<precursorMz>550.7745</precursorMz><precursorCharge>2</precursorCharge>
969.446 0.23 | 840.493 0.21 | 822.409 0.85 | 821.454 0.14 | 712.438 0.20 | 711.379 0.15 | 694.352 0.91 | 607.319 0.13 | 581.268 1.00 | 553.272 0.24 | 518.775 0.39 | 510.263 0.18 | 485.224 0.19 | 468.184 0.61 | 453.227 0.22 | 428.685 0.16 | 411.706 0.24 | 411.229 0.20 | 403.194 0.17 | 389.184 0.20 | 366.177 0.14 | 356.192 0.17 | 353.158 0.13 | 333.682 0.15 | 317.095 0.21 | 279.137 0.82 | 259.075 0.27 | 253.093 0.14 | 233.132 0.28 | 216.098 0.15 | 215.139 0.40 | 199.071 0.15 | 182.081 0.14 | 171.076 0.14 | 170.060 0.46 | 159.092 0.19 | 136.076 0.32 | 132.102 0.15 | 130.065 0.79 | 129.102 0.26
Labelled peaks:
y1	132.102
y2	279.137
b2	216.098
b3	353.158
b4	468.184
b5	581.268
b6	694.352
b7	822.409
b7++	411.706
b8	969.446
b8++	485.224
y2-CH4SO	215.139
y3-H2O	389.184
y7-CH4SO	821.454
b2-NH3	199.071
b7-NH3++	403.194
a5	553.272
p-CH4SO++	518.775
internal HD	253.093
internal HDI	366.177
Call: SQHDILQM(+15.99)I
Certainty: 99%
Precursor mass error: +1.1 ppm; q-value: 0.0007; Residues the ladder does not order: S1-Q2

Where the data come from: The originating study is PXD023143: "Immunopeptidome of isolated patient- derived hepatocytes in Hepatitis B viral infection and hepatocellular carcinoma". Organism of origin: Homo sapiens. The sample: extract: HLA-I bound peptides (immunoprecipitation). Undigested sample; no protease applied. The spectra come from Orbitrap Fusion Lumos, and fragmentation was by HCD.